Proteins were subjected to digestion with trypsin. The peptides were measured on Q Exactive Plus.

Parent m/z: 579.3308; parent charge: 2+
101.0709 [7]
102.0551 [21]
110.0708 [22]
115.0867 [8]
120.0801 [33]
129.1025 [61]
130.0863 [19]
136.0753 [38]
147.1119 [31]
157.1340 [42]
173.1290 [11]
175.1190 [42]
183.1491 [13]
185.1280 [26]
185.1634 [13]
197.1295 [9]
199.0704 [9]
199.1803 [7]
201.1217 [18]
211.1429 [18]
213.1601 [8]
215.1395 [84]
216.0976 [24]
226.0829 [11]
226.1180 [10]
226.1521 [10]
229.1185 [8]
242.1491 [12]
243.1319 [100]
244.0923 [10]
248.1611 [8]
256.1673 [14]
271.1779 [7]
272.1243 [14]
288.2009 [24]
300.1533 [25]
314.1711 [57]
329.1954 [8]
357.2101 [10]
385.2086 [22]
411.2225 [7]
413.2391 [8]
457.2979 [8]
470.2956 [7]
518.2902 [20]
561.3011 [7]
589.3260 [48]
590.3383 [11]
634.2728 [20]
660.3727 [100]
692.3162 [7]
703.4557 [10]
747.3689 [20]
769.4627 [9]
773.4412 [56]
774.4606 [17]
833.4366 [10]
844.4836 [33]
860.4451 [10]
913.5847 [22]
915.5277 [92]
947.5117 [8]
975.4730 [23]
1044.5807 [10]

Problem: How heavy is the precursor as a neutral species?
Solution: 1156.647 Da, where the mass equals 2 times (m/z − 1.00728).

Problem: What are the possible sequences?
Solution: LEAALAATEIR - 0.99

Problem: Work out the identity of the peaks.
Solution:
175.1190,y1
288.2009,y2
518.2902,y4
589.3260,y5
660.3727,y6
773.4412,y7
844.4836,y8
915.5277,y9
1044.5807,y10
243.1319,b2
314.1711,b3
385.2086,b4
271.1779,y2-17
215.1395,a2
357.2101,a4
256.1673,int(AAL)
272.1243,int(EAA)
102.0551,imm(E)
Another precursor seems to contribute: AIDLIDEAGSR, 2+, precursor 580.30. Ions: b2 185.1280, b3 300.1533, b4 413.2391, y6 634.2728, y8 860.4451, y9 975.4730